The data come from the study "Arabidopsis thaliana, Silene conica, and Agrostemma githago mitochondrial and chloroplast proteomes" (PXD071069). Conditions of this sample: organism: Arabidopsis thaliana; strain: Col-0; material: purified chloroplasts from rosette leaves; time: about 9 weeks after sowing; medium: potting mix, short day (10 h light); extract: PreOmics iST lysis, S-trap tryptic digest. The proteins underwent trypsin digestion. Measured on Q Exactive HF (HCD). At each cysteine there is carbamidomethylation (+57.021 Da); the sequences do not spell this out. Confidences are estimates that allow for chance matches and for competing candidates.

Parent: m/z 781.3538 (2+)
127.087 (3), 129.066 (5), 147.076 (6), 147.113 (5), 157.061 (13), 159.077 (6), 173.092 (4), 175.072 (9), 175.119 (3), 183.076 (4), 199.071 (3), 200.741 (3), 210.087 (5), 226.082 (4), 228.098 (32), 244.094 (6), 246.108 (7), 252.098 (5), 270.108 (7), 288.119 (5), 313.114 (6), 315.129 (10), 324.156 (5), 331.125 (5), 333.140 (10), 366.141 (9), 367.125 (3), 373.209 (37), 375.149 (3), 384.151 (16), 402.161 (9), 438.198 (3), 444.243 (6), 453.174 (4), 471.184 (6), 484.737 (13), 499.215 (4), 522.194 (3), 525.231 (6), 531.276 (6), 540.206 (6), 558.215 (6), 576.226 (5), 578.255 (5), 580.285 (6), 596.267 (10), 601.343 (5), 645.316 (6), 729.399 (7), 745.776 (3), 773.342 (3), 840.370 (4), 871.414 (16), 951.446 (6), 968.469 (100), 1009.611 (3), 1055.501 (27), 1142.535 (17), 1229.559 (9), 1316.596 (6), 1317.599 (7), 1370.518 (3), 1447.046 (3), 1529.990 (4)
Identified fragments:
* 147.076 = a2
* 147.113 = y1
* 157.061 = b2-H2O
* 159.077 = int SA
* 175.072 = b2
* 226.082 = int EN-H2O
* 228.098 = b3-H2O
* 244.094 = int EN
* 246.108 = b3
* 313.114 = int ENS-H2O
* 315.129 = b4-H2O
* 324.156 = int PPE
* 331.125 = int ENS
* 333.140 = b4
* 373.209 = y3
* 402.161 = b5-H2O
* 438.198 = int PPEN
* 444.243 = y4
* 484.737 = y9(2+)
* 499.215 = int PENSA
* 525.231 = int PPENS
* 531.276 = y5
* 576.226 = b7-H2O
* 596.267 = int PPENSA
* 645.316 = y6
* 871.414 = y8
* 951.446 = y9-NH3
* 968.469 = y9
* 1055.501 = y10
* 1142.535 = y11
* 1229.559 = y12
* 1316.596 = y13
* 1317.599 = y13 M+1
Sequences that fit:
1. SSASSSSPPENSAPEK - confident
Modified residues: none; Elemental formula: C62H100N18O29; Intensity explained: 73%; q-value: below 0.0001; Neutral mass: 1560.693 Da; Residues whose order the peaks leave open: P9-E10, P14-E15